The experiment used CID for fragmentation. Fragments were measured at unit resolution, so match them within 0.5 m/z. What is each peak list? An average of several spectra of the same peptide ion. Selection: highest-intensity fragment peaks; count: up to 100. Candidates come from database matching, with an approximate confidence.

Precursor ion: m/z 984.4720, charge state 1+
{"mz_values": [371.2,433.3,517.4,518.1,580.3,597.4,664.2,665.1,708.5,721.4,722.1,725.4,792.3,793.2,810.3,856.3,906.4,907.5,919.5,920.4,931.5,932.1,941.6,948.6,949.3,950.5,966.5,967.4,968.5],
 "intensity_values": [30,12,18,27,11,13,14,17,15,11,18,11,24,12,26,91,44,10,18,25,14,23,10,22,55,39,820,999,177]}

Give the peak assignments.
b(7)-H2O = 792.3, b(7)-H2O isotope = 793.2, b(7) = 810.3, y(7) = 856.3, prec-H2O = 966.5, prec-NH3 = 967.4

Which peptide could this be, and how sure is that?
#1 QMQFFGAR (high, 99%)

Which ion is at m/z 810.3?
It is b(7) at m/z 810.3: the first 7 residues (QMQFFGA), charge 1+.